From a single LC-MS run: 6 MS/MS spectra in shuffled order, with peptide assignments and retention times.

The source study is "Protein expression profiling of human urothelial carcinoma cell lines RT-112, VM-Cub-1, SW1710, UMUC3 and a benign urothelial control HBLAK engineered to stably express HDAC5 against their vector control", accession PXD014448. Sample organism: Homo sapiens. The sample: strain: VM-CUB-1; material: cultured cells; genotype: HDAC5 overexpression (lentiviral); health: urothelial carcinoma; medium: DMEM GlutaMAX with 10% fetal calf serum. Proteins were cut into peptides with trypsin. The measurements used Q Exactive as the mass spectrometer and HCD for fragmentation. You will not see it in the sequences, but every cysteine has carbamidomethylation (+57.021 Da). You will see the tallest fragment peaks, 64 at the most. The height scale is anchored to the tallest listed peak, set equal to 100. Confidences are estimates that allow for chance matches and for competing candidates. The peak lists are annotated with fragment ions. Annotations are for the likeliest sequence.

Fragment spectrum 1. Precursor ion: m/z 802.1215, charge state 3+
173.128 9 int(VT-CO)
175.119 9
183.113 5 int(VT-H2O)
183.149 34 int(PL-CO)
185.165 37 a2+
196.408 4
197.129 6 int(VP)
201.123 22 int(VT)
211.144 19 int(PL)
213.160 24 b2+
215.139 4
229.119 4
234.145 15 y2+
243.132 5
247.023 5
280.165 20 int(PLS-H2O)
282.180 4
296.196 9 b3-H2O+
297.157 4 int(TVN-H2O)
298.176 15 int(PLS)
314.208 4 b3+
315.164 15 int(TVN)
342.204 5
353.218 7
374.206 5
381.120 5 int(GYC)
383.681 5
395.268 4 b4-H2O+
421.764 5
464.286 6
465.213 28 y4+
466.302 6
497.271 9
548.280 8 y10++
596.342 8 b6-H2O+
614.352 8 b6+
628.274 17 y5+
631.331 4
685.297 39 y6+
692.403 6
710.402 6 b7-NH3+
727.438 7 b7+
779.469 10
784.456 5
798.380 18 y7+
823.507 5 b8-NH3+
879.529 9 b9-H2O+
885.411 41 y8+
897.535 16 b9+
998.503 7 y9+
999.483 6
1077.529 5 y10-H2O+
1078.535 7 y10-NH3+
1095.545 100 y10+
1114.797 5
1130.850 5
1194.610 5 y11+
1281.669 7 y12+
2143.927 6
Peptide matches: {"IVTVNSILGIISVPLSIGYCASK": "99%"}
tR = 130.8 min

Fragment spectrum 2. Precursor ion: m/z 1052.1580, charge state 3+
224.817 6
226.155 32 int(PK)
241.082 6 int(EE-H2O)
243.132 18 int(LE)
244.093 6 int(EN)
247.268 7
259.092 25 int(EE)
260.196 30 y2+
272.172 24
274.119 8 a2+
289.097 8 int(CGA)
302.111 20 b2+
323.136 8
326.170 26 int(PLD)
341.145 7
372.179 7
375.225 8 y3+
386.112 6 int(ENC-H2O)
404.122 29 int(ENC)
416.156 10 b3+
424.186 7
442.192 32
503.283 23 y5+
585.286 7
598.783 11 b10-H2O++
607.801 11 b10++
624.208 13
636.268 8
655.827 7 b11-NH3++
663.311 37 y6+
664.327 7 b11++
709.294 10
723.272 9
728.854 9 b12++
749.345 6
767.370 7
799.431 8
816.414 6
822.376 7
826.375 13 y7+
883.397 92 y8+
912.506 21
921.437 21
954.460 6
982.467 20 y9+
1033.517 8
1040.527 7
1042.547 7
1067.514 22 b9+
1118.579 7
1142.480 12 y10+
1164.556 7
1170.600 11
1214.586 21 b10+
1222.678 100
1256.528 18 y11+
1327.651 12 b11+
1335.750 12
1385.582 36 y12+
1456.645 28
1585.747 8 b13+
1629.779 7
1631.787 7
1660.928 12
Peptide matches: {"DWNPKPLDTFLEELAENCVGYCGADIK": "99%"}
tR = 125.1 min

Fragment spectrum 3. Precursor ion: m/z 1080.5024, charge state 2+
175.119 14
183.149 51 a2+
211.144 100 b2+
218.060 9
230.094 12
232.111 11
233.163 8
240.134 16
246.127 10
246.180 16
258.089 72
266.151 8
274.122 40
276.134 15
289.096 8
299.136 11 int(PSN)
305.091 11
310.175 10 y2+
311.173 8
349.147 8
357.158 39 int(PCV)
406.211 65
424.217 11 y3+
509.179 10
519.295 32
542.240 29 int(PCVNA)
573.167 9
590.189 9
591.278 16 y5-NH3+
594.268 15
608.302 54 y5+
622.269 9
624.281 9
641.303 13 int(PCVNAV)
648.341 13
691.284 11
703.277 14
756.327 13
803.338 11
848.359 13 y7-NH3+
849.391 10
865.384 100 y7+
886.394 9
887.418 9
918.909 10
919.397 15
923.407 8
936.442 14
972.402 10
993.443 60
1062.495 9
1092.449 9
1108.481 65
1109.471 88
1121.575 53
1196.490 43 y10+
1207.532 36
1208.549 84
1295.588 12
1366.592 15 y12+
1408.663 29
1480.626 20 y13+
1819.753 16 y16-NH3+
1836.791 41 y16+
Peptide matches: {"IPIPCVNAVDSEPCPSNYK": "90%"}
tR = 71.7 min

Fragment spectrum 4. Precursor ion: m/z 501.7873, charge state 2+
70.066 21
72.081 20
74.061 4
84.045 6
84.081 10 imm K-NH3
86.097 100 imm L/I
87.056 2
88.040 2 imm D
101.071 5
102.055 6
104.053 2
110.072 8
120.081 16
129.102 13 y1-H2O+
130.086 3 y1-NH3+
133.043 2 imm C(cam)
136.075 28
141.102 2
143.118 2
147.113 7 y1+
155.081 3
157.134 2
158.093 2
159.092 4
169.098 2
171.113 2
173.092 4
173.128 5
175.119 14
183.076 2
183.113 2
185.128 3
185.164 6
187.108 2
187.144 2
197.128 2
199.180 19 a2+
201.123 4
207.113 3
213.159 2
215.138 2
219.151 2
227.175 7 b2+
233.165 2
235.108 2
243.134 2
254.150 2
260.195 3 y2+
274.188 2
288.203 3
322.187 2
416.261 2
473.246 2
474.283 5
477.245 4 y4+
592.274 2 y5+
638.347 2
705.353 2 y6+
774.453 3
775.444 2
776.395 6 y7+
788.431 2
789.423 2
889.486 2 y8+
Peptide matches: {"ILALDCGLK": "99%"}
tR = 45.5 min

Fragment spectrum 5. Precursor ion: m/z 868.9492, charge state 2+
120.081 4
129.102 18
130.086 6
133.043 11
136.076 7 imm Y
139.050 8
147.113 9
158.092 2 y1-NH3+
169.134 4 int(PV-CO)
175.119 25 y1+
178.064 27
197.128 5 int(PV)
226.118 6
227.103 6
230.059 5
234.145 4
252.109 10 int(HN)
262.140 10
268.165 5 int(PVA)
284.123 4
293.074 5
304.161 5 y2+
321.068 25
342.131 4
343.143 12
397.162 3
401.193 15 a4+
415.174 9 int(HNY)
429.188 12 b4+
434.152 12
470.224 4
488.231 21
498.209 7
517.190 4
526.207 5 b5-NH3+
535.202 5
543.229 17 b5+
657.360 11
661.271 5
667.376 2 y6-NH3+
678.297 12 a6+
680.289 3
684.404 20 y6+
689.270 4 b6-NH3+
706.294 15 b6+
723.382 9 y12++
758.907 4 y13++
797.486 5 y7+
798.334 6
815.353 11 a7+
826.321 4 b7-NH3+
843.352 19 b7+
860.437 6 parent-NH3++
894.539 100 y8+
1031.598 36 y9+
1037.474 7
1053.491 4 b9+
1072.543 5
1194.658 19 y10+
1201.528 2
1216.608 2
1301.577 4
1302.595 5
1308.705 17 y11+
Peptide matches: {"YGAHNYHPLPVALER": "99%"}
tR = 25.5 min

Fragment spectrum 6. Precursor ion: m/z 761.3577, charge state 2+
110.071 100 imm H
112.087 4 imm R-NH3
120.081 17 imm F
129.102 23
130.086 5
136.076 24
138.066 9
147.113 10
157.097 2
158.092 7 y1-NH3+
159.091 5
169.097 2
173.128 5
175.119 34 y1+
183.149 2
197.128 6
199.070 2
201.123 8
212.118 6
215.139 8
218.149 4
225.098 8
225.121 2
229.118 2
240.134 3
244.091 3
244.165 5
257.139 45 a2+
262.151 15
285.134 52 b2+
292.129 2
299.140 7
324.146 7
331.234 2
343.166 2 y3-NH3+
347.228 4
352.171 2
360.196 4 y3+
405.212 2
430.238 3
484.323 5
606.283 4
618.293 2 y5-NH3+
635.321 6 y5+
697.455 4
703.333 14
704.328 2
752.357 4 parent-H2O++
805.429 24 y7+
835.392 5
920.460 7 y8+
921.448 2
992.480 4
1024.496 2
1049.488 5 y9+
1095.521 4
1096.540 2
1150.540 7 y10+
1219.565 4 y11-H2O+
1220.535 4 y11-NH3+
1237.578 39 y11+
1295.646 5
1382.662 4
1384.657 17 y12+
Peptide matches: {"HFSTEDGIFQGQR": "99%"}
tR = 26.3 min